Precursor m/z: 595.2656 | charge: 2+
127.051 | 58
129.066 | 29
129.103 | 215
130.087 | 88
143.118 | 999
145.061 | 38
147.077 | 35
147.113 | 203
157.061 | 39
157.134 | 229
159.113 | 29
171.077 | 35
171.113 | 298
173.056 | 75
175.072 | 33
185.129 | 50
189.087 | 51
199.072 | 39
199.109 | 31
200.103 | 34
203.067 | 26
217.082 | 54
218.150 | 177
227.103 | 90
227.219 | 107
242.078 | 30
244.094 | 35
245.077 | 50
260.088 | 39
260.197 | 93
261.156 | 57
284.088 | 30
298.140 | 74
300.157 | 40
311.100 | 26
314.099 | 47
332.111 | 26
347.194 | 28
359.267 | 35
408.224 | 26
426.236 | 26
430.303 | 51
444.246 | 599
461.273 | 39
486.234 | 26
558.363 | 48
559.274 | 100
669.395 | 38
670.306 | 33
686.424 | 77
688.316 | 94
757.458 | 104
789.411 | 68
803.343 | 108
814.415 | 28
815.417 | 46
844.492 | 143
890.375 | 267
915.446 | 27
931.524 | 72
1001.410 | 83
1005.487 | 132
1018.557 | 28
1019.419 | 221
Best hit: GIESDEDPEAK
Confidence in the match: 99%
Molecular formula: C48H76N12O23; Share of listed intensity explained: 67%; Backbone bonds with an ion: 9 of 10; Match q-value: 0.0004; Measured neutral mass: 1188.517 Da; Cleavage: one end was not made by the enzyme; Order not shown by the fragments: G1-I2
Peak assignments: 129.103 y1-H2O; 130.087 y1-NH3; 143.118 a2; 147.113 y1; 171.113 b2; 175.072 int(SD-CO); 189.087 int(ES-CO); 199.072 int(ES-H2O); 199.109 int(PE-CO); 203.067 int(SD); 217.082 int(ES); 218.150 y2; 227.103 int(PE); 245.077 int(DE); 298.140 int(PEA); 300.157 b3; 314.099 int(ESD-H2O); 332.111 int(ESD); 347.194 y3; 426.236 y4-H2O; 444.246 y4; 559.274 y5; 670.306 y6-H2O; 688.316 y6; 803.343 y7; 890.375 y8; 1001.410 y9-H2O; 1019.419 y9

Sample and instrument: Species sampled: Danio rerio. Proteolysis was carried out with trypsin. Fragmentation mode: HCD.